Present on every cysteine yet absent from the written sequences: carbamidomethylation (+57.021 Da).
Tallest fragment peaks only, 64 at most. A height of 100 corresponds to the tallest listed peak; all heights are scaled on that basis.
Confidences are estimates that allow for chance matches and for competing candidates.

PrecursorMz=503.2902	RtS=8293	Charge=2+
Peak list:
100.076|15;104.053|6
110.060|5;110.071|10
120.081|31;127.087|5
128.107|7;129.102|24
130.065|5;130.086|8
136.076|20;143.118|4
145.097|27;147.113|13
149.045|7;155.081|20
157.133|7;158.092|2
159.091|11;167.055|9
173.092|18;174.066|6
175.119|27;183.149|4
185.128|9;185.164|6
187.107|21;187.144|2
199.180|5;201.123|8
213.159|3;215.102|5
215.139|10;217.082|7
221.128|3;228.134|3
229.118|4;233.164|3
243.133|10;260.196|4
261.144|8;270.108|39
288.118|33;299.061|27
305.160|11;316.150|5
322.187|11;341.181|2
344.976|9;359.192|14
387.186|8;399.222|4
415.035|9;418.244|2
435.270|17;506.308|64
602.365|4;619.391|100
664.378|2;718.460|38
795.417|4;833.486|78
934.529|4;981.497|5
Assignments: 175.119 is y1 | 322.187 is y2 | 435.270 is y3 | 506.308 is y4 | 619.391 is y5 | 718.460 is y6 | 833.486 is y7 | 934.529 is y8 | 173.092 is b2 | 288.118 is b3 | 387.186 is b4 | 158.092 is y1-NH3 | 305.160 is y2-NH3 | 418.244 is y3-NH3 | 602.365 is y5-NH3 | 155.081 is b2-H2O | 270.108 is b3-H2O | 145.097 is a2 | 359.192 is a4 | 157.133 is internal-LA-CO | 185.128 is internal-LA | 185.164 is internal-VL-CO | 187.107 is internal-DV-CO | 213.159 is internal-VL | 215.102 is internal-DV | 217.082 is internal-TD | 316.150 is internal-TDV | 399.222 is internal-DVLA | 120.081 is Imm-F
Best match: ATDVLALFR (0.99)
Modified residues: none | Chemical formula: C46H76N12O13 | Precursor error: +0.4 ppm | Share of listed intensity explained: 69% | Bond coverage: 8 of 8 | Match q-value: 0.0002 | Measured neutral mass: 1004.566 Da | Order not fixed by the main ion series: none

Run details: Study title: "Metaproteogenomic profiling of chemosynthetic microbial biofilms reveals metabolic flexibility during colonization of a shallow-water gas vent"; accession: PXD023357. Sample conditions: organism: microbial mat metagenome (Epsilon- and Gammaproteobacteria); material: filamentous microbial biofilm; setting: shallow-water marine gas vent, about 3 m depth; extract: total protein, Laemmli buffer and urea, in-gel trypsin digest; method: label-free nanoLC-MS/MS, C18, Q Exactive HF, data-dependent acquisition. The peptides come from proteins digested with trypsin.